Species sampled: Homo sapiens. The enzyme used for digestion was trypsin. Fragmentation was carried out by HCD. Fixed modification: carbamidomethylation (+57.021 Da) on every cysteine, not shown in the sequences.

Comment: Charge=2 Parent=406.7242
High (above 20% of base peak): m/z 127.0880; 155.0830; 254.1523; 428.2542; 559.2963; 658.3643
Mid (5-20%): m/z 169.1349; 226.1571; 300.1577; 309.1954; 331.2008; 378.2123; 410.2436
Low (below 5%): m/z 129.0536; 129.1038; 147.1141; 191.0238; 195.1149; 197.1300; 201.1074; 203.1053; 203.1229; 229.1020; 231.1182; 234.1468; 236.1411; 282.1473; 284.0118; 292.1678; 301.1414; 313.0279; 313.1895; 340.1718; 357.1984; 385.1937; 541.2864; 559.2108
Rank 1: GPVMPPSK (99%)
Calculated monoisotopic mass: 811.4262 Da
Source protein: Forkhead box protein N3 (FOXN3, O00409)
Location: 2-9
Species: Homo sapiens
Fragment ions:
428.25 y4
155.08 b2
559.30 y5
127.09 a2
254.15 b3
658.36 y6
331.20 y3
226.16 a3
410.24 y4-H2O
378.21 y7++
169.13 internal PV-CO
201.11 internal MP-CO
357.20 a4
197.13 internal PV
541.29 y5-H2O
147.11 y1
234.15 y2
129.10 y1-H2O
282.15 internal PPS
385.19 b4
229.10 internal MP
195.11 internal PP
231.12 internal VM
203.12 internal VM-CO
313.19 y3-H2O
236.14 b3-H2O